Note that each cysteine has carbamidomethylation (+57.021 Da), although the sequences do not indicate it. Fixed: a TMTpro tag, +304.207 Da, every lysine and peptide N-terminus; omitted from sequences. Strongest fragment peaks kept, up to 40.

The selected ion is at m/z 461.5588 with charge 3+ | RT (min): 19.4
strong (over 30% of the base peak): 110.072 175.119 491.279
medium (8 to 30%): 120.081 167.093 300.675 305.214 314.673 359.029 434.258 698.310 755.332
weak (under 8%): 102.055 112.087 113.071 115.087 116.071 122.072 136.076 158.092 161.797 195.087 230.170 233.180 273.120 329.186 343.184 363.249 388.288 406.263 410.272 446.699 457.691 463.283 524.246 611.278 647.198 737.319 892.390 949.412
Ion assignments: 175.12 y1, 524.25 y4, 611.28 y5, 698.31 y6, 755.33 y7, 892.39 y8, 446.70 y8 2+, 949.41 y9, 434.26 b1, 491.28 b2, 314.67 b3 2+, 343.18 b4 2+, 158.09 y1-NH3, 273.12 y2-NH3, 737.32 y7-H2O, 406.26 a1, 463.28 a2, 167.09 int GH-CO, 195.09 int GH, 102.06 Imm-E, 110.07 Imm-H, 112.09 Imm-R-NH3, 120.08 Imm-F, 305.21 intact tag
Call: EGHGSSSFDR
How sure: 99%
Modifications: only the fixed ones
Molecular formula: C51[13C]7H88N16[15N]2O21
Precursor mass error: -0.1 ppm
Explained intensity: 81%
Protein match: Pre-mRNA-splicing factor 38B (PRPF38B, Q5VTL8)
Location: 284-293
Organism: Homo sapiens
Neutral mass: 1381.655 Da

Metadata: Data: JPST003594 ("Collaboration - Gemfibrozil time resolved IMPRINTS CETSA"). Sampled organism(s): Homo sapiens. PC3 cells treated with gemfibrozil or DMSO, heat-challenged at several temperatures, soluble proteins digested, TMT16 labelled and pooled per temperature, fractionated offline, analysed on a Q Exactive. Experimental condition: strain: PC3; fraction: 18. Digestion was done with trypsin. These are HCD spectra acquired on Q Exactive.